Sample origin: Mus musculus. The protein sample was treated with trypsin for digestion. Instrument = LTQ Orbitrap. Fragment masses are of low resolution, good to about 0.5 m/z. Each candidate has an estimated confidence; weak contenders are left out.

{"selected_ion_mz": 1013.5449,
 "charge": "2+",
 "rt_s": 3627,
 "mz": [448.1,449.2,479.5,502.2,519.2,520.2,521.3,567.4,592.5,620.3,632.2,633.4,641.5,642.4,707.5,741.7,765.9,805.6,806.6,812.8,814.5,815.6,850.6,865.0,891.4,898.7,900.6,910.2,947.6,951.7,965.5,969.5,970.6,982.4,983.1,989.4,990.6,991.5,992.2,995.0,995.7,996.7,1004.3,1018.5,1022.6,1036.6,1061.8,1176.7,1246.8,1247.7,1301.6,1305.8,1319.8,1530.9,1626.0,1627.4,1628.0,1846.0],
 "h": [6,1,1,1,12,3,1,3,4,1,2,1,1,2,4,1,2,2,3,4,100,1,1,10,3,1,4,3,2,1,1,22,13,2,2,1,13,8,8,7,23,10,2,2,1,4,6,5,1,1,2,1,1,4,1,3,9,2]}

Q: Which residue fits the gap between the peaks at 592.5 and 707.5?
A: The distance between the peaks is 115.0, which fits the residue mass of aspartate (D), 115.0.

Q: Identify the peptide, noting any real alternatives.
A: ILATPPQEDAPSVDIANIR[Label:13C(6)] (confidence 0.99)

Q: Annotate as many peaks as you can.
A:
ion	m/z
y(5)	592.5
y(6)	707.5
y(7)	806.6
y(15)^2	814.5
y(16)^2	865.0
y(17)^2	900.6
b(9)	965.5
y(9)	990.6
y(9) 13C	991.5
b(10)	1036.6
y(10)	1061.8
y(11)	1176.7
b(13)-H2O	1301.6
b(13)	1319.8
y(15)	1628.0
b(18)	1846.0

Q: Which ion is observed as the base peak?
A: The peak at m/z 814.5 comes from y(15)^2, that is, the last 15 residues (PPQEDAPSVDIANIR), charge 2+.

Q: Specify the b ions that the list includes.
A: b9, b10, b13 and b18.

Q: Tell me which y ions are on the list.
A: y5, y6, y7, y9, y10, y11, y15, y16 and y17.

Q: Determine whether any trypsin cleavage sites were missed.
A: No missed cleavages.